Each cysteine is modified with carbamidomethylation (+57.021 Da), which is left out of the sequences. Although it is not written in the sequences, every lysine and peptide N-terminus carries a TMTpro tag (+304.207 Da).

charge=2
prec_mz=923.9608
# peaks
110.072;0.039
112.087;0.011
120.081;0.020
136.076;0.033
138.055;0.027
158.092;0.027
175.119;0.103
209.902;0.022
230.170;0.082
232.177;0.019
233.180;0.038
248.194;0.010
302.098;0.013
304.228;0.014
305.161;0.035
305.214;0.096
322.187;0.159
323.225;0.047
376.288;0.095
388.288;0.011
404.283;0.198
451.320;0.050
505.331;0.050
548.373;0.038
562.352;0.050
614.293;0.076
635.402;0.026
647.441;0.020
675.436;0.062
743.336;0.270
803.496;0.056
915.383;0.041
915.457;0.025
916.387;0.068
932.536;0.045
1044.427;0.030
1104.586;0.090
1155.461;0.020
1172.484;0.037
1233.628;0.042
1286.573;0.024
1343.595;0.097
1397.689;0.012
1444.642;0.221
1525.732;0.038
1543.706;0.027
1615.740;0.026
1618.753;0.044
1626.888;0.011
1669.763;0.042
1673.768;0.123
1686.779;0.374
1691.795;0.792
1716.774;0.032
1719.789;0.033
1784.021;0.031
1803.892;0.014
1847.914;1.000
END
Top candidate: VTGLQEGN(deam)EYEFR
Match probability: 0.99
Elemental formula: C75[13C]7H124N18[15N]2O28
Backbone bonds with an ion: 10 of 12
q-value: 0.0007
From protein: Titin (TTN, A0A9F5I8Y1)
Location: 19927-19939
Species: Python bivittatus
Order taken from the database: G7-N8, Y10-E11
Identified fragments: y5 743.336, b1 404.283, y2 322.187, y1 175.119, tag ion 305.214, a1 376.288, b8 1104.586, y4 614.293, b4 675.436, b5 803.496, b2 505.331, b3 562.352, b6 932.536, b9 1233.628, y7 915.383, b11 1525.732, y9 1172.484, y2-NH3 305.161, imm. Y 136.076, y8 1044.427, y1-NH3 158.092, a4 647.441, imm. F 120.081, y9-NH3 1155.461, internal EGN(deam) 302.098, imm. R-NH3 112.087

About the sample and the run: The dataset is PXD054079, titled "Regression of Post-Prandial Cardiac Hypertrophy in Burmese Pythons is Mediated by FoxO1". The material is from Python bivittatus. The protease used was trypsin. The data come from Q Exactive HF-X. Multiply charged fragments may be listed at their singly charged m/z, since the data were charge-deconvoluted.